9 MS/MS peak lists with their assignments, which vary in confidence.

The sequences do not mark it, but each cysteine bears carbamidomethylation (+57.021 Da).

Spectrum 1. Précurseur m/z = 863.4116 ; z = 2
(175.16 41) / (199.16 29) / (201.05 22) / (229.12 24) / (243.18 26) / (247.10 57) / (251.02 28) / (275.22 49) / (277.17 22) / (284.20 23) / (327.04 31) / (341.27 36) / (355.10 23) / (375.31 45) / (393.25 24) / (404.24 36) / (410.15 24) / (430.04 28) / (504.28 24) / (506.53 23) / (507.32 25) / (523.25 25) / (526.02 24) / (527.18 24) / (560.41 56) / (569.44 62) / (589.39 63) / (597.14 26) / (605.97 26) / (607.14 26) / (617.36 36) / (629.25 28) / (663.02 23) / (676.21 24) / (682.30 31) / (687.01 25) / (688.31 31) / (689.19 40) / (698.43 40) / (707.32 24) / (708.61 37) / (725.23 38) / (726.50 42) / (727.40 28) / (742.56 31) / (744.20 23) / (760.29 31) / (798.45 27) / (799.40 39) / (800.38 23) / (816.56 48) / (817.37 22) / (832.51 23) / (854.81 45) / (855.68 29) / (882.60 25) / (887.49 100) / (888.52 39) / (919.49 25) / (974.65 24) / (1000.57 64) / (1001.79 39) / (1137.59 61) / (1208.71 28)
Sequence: no reliable match

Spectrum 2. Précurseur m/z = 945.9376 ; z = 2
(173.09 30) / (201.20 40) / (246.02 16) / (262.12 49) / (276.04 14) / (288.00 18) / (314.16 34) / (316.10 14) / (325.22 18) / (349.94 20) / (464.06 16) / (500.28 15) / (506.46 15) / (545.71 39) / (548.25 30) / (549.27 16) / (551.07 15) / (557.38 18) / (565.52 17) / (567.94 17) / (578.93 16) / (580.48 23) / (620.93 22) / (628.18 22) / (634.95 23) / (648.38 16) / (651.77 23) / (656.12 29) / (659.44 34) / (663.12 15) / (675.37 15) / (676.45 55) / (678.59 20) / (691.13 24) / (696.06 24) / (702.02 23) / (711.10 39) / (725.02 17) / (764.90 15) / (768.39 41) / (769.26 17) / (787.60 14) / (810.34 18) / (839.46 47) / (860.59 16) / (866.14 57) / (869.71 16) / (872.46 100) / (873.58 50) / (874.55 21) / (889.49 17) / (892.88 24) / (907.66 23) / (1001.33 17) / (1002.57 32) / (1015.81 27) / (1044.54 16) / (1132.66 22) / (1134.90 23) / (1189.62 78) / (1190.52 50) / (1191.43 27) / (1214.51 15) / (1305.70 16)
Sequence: AELN(+0.98)CLGMEPVQTANSR
Reliability: very likely, 95%
Explained intensity: 34% | Bonds covered: 9 of 16
Assigned peaks:
262.12: y2
548.25: y5
676.45: y6
872.46: y8
1132.66: y10
1189.62: y11
651.77: y12++
201.20: b2
314.16: b3
173.09: a2
1001.33: b9-H2O or y9
873.58: y8 isotope
1190.52: y11 isotope

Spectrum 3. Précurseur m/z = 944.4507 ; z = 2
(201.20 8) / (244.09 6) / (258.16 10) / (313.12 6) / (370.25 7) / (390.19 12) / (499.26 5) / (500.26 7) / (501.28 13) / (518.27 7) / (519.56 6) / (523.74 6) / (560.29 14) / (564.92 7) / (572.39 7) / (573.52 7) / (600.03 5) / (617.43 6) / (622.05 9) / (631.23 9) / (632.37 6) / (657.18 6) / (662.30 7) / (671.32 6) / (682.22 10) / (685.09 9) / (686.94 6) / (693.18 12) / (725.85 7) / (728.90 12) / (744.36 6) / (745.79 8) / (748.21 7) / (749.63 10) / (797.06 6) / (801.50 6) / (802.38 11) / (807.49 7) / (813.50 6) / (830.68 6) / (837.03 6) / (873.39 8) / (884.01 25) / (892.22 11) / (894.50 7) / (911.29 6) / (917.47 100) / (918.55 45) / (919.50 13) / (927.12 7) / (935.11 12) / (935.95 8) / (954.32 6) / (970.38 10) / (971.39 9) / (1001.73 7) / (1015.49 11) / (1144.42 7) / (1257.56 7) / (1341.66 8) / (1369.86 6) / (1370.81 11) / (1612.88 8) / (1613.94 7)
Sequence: VEEEEERNQ(+0.98)ILQNEK
Reliability: very likely, 90%
Other contenders: VEEEEERN(+0.98)QILQNEK [long shot, 10%]
These differ only in where the modification sits.
Explained intensity: 23% | Bonds covered: 8 of 14
Assigned peaks for the first candidate:
390.19: y3
518.27: y4
631.23: y5
744.36: y6
873.39: y7
572.39: y9++
830.68: y13++
1015.49: b8
1144.42: b9
1257.56: b10
1370.81: b11
1612.88: b13
258.16: y2-H2O
500.26: y4-H2O
501.28: y4-NH3
970.38: y8-NH3
201.20: a2
1613.94: b13 isotope

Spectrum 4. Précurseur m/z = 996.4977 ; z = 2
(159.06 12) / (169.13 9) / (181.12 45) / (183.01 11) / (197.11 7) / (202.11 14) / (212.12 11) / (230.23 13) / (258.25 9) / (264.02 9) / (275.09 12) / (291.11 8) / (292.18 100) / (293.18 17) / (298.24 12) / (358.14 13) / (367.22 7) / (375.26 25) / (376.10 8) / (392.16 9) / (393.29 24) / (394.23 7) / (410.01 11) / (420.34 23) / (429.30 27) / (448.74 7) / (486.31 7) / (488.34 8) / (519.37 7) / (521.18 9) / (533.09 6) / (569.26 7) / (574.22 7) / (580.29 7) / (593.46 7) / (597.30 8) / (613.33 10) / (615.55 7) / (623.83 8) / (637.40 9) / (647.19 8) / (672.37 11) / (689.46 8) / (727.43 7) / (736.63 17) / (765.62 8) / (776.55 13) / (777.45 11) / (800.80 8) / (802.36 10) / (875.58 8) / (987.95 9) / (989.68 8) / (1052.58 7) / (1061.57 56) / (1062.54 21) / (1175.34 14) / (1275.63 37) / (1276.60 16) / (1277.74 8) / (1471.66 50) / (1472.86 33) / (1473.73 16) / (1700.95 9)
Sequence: YQTQPVTLGEVEQVQ(+0.98)SGK
Reliability: near certain, 99%
Explained intensity: 51% | Bonds covered: 11 of 17
Assigned peaks:
291.11: y3
420.34: y4
519.37: y5
647.19: y6
776.55: y7
875.58: y8
1061.57: y10
1275.63: y12
1471.66: y14
736.63: y14++
800.80: y15++
1700.95: y16
292.18: b2
393.29: b3
521.18: b4
727.43: y14-H2O++
275.09: b2-NH3
375.26: b3-H2O
264.02: a2
689.46: a6
394.23: b3 isotope
1062.54: y10 isotope
1276.60: y12 isotope

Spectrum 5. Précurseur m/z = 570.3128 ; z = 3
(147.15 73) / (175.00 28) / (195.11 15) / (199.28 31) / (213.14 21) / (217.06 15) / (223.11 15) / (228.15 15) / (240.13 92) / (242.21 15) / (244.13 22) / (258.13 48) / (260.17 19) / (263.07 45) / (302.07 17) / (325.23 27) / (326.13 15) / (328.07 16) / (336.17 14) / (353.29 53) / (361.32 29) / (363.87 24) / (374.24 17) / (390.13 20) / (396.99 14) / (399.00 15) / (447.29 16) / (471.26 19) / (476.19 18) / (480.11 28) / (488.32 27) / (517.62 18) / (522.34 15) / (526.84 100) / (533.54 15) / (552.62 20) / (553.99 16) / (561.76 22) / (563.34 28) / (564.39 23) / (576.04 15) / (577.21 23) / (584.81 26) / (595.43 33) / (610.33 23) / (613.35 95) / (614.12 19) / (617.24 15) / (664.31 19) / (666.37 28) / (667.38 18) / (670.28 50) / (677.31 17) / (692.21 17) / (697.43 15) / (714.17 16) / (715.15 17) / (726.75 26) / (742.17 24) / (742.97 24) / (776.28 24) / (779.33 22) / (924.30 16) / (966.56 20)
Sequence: EQLLGVQQHLSN(+0.98)TLK
Reliability: near certain, 98%
Explained intensity: 36% | Bonds covered: 11 of 14
Assigned peaks:
147.15: y1
260.17: y2
361.32: y3
476.19: y4
563.34: y5
471.26: y8++
584.81: y10++
613.35: y11++
670.28: y12++
726.75: y13++
258.13: b2
517.62: b9++
242.21: y2-H2O
240.13: b2-H2O
353.29: b3-H2O

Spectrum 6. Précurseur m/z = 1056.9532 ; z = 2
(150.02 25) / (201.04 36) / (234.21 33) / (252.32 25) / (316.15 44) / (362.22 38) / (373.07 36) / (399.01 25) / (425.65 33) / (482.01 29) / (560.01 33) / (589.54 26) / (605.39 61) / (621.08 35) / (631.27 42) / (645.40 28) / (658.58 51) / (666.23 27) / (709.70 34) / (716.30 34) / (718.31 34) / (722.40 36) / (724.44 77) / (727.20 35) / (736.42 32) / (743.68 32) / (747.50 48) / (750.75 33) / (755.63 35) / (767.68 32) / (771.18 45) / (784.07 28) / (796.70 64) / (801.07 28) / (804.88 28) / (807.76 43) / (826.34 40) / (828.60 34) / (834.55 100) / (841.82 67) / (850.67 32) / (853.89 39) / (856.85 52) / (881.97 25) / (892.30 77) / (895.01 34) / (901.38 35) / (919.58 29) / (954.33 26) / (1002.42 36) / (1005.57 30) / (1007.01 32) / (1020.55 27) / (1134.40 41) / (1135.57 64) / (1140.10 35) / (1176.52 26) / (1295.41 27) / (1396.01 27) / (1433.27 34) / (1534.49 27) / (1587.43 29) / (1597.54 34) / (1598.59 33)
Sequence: ISDEAN(+0.98)SNFNQGTENEQSK
Reliability: very likely, 95%
Explained intensity: 21% | Bonds covered: 11 of 18
Assigned peaks:
234.21: y2
362.22: y3
605.39: y5
892.30: y8
1020.55: y9
1134.40: y10
1597.54: y14
201.04: b2
316.15: b3
631.27: b6
718.31: b7
1598.59: y14 isotope

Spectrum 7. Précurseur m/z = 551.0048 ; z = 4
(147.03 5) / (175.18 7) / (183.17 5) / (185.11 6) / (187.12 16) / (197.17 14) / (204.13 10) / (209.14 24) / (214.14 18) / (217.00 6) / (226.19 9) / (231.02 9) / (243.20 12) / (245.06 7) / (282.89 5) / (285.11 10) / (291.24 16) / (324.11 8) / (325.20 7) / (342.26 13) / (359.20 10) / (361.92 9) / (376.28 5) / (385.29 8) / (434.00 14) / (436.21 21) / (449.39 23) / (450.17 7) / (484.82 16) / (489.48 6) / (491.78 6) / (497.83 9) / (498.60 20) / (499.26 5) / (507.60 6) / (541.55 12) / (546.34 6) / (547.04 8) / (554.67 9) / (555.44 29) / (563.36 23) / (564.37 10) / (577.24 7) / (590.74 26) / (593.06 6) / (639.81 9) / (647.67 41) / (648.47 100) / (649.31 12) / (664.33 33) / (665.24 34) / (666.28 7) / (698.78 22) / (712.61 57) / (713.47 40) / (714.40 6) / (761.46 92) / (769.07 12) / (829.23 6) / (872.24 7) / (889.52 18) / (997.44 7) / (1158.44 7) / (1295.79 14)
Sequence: HAEQ(+0.98)ERDELADEITNSASGK
Reliability: likely, 70%
Other contenders: HAEQERDELADEITN(+0.98)SASGK [long shot, 10%]; another sequence or form [long shot, 20%]
These differ only in where the modification sits.
Assigned peaks for the first candidate:
147.03: y1
204.13: y2
291.24: y3
449.39: y5
563.36: y6
664.33: y7
997.44: y18++
665.24: y18+++
209.14: b2
555.44: b9++
590.74: b10++
1295.79: b11
648.47: b11++
712.61: b12++
187.12: y2-NH3
889.52: y9-NH3
564.37: y6 isotope

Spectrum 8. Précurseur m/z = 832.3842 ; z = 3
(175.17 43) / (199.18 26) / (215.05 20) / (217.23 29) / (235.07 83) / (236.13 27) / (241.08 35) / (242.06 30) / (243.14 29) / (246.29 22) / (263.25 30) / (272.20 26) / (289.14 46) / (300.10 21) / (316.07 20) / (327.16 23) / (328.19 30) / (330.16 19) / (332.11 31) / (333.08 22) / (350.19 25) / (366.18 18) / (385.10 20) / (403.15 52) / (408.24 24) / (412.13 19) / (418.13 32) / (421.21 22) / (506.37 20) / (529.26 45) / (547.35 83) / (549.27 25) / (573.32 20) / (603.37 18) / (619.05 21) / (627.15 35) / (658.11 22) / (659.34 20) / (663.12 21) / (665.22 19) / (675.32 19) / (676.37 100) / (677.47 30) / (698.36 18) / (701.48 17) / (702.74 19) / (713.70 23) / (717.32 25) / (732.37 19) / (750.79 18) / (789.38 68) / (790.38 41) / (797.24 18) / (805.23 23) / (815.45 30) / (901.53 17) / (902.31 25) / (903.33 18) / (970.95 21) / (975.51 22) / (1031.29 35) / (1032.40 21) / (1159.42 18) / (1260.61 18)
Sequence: DFSALESQLQ(+0.98)DTQELLQ(+0.98)EENR
Reliability: toss-up, 45%
Other contenders: DFSALESQ(+0.98)LQDTQELLQ(+0.98)EENR [toss-up, 45%]
These differ only in where the modification sits.
Assigned peaks for the first candidate:
175.17: y1
289.14: y2
418.13: y3
547.35: y4
676.37: y5
789.38: y6
902.31: y7
1031.29: y8
1159.42: y9
1260.61: y10
263.25: b2
350.19: b3
421.21: b4
663.12: b6
797.24: b14++
272.20: y2-NH3
403.15: b4-H2O
732.37: b7-H2O
901.53: b16-H2O++
235.07: a2
332.11: b3-H2O or b6++
677.47: y5 isotope
790.38: y6 isotope
903.33: y7 isotope
1032.40: y8 isotope

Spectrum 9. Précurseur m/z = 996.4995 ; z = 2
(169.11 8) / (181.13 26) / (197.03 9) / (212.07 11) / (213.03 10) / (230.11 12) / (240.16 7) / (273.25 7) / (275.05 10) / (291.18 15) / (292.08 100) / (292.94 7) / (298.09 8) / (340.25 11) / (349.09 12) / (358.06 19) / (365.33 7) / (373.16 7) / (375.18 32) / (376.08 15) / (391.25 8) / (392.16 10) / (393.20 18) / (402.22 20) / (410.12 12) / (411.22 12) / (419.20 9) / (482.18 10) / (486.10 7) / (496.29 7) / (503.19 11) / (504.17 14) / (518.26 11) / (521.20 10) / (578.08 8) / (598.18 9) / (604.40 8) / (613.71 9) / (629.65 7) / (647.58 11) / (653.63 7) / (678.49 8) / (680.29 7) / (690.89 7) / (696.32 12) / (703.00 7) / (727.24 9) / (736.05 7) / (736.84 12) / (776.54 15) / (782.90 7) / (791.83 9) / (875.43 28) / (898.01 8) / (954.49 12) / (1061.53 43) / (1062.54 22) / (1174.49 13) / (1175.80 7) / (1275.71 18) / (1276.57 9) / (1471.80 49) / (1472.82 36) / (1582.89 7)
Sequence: YQTQPVTLGEVEQ(+0.98)VQSGK
Reliability: near certain, 98%
Explained intensity: 56% | Bonds covered: 11 of 17
Assigned peaks:
291.18: y3
419.20: y4
518.26: y5
776.54: y7
875.43: y8
1061.53: y10
1174.49: y11
1275.71: y12
1471.80: y14
292.08: b2
393.20: b3
521.20: b4
273.25: y3-H2O
402.22: y4-NH3
1582.89: y15-NH3
275.05: b2-NH3
375.18: b3-H2O
503.19: b4-H2O
504.17: b4-NH3
365.33: a3
1062.54: y10 isotope
1276.57: y12 isotope
1472.82: y14 isotope

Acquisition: The sample analysed here came from Homo sapiens. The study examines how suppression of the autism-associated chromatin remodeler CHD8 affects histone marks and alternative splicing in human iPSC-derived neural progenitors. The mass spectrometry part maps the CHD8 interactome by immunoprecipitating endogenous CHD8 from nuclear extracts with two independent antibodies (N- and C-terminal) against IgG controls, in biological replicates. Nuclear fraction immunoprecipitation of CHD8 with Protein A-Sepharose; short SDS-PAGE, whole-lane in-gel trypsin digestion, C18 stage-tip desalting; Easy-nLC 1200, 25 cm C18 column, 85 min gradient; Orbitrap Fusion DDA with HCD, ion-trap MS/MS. Recorded for this sample: strain: iPSC-derived neural progenitor line GM8330-8; material: nuclear fraction; treatment: CHD8 immunoprecipitation (antibody NB100-60418, C-terminal); extract: co-immunoprecipitate, in-gel trypsin digest. Cleavage enzyme: trypsin. Instrument and fragmentation method: Orbitrap Fusion, HCD. MS2 resolution: low (0.5 m/z tolerance).